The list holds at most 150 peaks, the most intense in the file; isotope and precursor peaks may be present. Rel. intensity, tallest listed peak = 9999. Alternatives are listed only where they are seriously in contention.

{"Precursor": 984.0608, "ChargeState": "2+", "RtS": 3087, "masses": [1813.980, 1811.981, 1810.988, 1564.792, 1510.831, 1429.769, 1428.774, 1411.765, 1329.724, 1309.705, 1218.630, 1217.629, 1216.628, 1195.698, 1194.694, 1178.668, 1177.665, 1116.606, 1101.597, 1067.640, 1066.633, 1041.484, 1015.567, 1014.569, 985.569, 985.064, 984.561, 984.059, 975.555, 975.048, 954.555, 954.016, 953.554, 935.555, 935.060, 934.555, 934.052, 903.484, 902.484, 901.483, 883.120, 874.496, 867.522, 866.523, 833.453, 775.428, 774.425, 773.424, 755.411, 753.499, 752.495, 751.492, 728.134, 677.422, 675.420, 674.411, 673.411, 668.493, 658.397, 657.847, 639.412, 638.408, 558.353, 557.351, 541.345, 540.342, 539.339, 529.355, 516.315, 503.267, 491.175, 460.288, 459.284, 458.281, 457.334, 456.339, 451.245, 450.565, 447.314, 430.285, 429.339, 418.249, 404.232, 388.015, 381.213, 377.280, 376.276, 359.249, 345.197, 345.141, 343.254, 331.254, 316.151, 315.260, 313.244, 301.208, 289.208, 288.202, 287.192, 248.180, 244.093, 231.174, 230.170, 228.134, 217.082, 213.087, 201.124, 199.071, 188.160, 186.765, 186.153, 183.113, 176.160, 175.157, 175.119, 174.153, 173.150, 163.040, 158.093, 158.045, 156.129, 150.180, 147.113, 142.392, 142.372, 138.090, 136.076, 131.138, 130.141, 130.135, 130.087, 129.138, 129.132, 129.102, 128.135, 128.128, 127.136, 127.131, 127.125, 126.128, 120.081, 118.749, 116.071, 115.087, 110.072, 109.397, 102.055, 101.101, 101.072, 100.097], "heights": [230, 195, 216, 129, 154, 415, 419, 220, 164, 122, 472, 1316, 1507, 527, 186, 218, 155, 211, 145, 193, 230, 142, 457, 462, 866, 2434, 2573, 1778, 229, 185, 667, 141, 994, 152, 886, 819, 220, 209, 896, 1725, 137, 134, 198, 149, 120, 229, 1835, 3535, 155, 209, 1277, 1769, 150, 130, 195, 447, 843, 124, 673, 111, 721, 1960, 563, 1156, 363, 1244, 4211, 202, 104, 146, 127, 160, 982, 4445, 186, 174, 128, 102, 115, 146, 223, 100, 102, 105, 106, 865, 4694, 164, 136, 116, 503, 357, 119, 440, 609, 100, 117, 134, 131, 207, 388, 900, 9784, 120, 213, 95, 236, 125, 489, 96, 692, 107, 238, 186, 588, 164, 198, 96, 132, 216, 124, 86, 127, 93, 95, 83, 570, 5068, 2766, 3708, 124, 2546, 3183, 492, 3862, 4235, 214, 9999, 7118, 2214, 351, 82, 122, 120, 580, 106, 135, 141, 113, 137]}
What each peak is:
reporter	127.13
intact tag	230.17
reporter	127.13
reporter	131.14
y1	376.28
b1	458.28
reporter	128.13
y2	539.34
reporter	128.14
reporter	130.14
b4	773.42
reporter	129.13
reporter	130.14
p(2+) 13C	984.56
reporter	129.14
p(2+) 13C2	985.06
reporter	126.13
y3	638.41
b4 13C	774.43
p(2+)	984.06
y4	751.49
b5	901.48
b8	1216.63
b8 13C	1217.63
y4 13C	752.50
y2 13C	540.34
b2	557.35
y6	953.55
b1 13C	459.28
intact tag 13C	231.17
b5 13C	902.48
p(2+) 13C3	985.57
y1 13C	377.28
y3 13C	639.41
b3	658.40
y6 13C	954.56
Imm-Y	136.08
b2 13C	558.35
b8 13C2	1218.63
b6	1014.57
b6 13C	1015.57
b10	1428.77
b10 13C	1429.77
internal DQ	244.09
y2 13C2	541.35
internal VT	201.12
y7	1066.63
p-H2O(2+) 13C	975.56
b4 13C2	775.43
b10-NH3	1411.77
y8-NH3 13C	1178.67
reporter	127.14
internal TD	217.08
b5 13C2	903.48
y4 13C2	753.50
a2	529.36
y7 13C	1067.64
y8	1194.69
p-H2O(2+)	975.05
b9	1329.72
y1-NH3	359.25
b1 13C2	460.29
y8-NH3	1177.67
y5	866.52
a1	430.29
b7	1101.60
internal TD-H2O	199.07
internal VTD	316.15
internal TDQ	345.14
Imm-Q	101.07
internal VT-H2O	183.11
Interpretation: [TMT6plex]-K[Succinyl]VTDQISDIVYK[TMT6plex] - very likely
PTMs: a TMT 6/10/11-plex tag on the N-terminus, succinylation on K1 and a TMT 6/10/11-plex tag on K12; Elemental formula: C83[13C]8H149N17[15N]2O28; Theoretical neutral mass: 1966.1029 Da; Precursor error: +2.1 ppm; Measured neutral mass: 1966.107 Da

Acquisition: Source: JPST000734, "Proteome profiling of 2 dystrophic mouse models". Taxonomy: Mus musculus. Sample details: strain: C57BL/6 background; material: tibialis anterior muscle; health: mixed: healthy and Duchenne muscular dystrophy models; time: 80 weeks of age; multiplexed genotypes: wild type, mdx, mdx52 (3 mice each); fraction: IEF fraction 19. Proteins were subjected to digestion with trypsin. The mass spectrometer used was Q Exactive, with HCD as the fragmentation method.